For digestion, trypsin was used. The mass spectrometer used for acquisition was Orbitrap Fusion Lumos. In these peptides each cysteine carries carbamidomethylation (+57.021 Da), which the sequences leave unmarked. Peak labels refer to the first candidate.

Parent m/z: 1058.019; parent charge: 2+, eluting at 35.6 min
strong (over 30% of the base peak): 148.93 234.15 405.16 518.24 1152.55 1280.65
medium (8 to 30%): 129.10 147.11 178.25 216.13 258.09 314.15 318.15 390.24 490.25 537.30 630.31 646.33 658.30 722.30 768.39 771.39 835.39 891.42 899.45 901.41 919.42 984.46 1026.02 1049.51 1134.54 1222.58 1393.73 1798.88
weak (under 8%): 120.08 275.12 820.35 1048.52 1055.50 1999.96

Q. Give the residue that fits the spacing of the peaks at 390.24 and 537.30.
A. The gap amounts to 147.06; the matching residue is phenylalanine (F) at residue mass 147.07.

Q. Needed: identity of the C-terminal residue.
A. Lysine (K)

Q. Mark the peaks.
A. 120.08 = imm. F, 129.10 = y1-H2O, 147.11 = y1, 216.13 = y2-H2O, 234.15 = y2, 258.09 = int PC, 318.15 = b3, 390.24 = y4, 405.16 = int PCF, 518.24 = int PCFI, 537.30 = y5, 646.33 = int PCFIK, 658.30 = b6-CH4SO, 722.30 = b6, 768.39 = y8, 771.39 = b7-CH4SO, 835.39 = b7, 899.45 = y17++, 984.46 = y10, 1026.02 = prec-CH4SO++, 1049.51 = prec-NH3++, 1055.50 = y11, 1134.54 = y12-H2O, 1152.55 = y12, 1280.65 = y13, 1393.73 = y14

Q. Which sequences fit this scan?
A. IGM[+15.9949]PCFIKPATDGSSFGVSK
Posterior probability: 99%

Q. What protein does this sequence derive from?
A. D-alanine--D-alanine ligase (ddl, A0A2M8TVZ4), residues 155 to 174.

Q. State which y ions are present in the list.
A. y1, y2, y4, y5, y8, y10, y11, y12, y13, y14 and y17.

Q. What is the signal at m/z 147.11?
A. The peak at m/z 147.11 is the ion y1, which here means the last residue (K), charge 1+.